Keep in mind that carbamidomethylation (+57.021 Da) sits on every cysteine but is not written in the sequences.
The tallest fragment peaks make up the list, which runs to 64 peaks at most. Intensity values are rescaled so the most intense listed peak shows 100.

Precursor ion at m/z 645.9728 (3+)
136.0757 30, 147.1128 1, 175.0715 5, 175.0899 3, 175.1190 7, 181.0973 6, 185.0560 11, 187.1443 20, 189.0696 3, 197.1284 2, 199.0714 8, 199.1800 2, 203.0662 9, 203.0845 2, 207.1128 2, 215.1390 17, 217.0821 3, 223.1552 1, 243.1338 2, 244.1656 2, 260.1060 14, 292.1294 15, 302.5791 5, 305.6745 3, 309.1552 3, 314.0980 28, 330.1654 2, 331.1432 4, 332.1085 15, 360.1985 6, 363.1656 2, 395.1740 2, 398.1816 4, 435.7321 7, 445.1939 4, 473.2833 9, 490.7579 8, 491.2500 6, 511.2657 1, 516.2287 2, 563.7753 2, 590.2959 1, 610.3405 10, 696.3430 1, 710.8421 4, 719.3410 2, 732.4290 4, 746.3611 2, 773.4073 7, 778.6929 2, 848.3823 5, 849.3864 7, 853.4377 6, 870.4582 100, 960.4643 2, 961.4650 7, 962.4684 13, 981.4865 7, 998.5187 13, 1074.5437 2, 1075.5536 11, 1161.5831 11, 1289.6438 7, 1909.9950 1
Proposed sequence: DSEIAMGAYQPYHLANR
Conf.: 99%
Runners-up: none close
Mods: none
Monoisotopic mass: 1934.8945 Da
Error: +1.1 ppm
Explained intensity: 78%
Cleavages seen: 13 of 16
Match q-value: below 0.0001
Order taken from the database: D1-S2, G7-A8, A15-N16
Marked peaks:
136.0757 30 (imm. Y), 147.1128 1 (unknown), 175.0715 5 (a2), 175.0899 3 (int. AM-CO), 175.1190 7 (y1), 181.0973 6 (unknown), 185.0560 11 (b2-H2O), 187.1443 20 (unknown), 189.0696 3 (int. MG), 197.1284 2 (unknown), 199.0714 8 (int. SE-H2O), 199.1800 2 (unknown), 203.0662 9 (b2), 203.0845 2 (int. AM), 207.1128 2 (unknown), 215.1390 17 (int. EI-CO), 217.0821 3 (int. SE), 223.1552 1 (unknown), 243.1338 2 (int. EI), 244.1656 2 (unknown), 260.1060 14 (int. AMG), 292.1294 15 (int. YQ), 302.5791 5 (unknown), 305.6745 3 (y5++), 309.1552 3 (unknown), 314.0980 28 (b3-H2O), 330.1654 2 (int. SEI), 331.1432 4 (int. AMGA), 332.1085 15 (b3), 360.1985 6 (y3), 363.1656 2 (int. AYQ), 395.1740 2 (unknown), 398.1816 4 (int. PYH), 435.7321 7 (y7++), 445.1939 4 (b4), 473.2833 9 (y4), 490.7579 8 (unknown), 491.2500 6 (y8-NH3++), 511.2657 1 (int. PYHL), 516.2287 2 (b5), 563.7753 2 (unknown), 590.2959 1 (unknown), 610.3405 10 (y5), 696.3430 1 (int. PYHLAN), 710.8421 4 (y12++), 719.3410 2 (unknown), 732.4290 4 (unknown), 746.3611 2 (y13++), 773.4073 7 (y6), 778.6929 2 (unknown), 848.3823 5 (unknown), 849.3864 7 (unknown), 853.4377 6 (y7-NH3), 870.4582 100 (y7), 960.4643 2 (unknown), 961.4650 7 (unknown), 962.4684 13 (unknown), 981.4865 7 (y8-NH3), 998.5187 13 (y8), 1074.5437 2 (unknown), 1075.5536 11 (unknown), 1161.5831 11 (y9), 1289.6438 7 (y11), 1909.9950 1 (unknown)

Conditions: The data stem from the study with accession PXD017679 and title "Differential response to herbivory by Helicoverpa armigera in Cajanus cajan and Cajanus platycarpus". The sample was prepared from Cajanus cajan. Conditions of this sample: material: leaf. Proteolytic enzyme: trypsin. Instrument used: Q Exactive HF.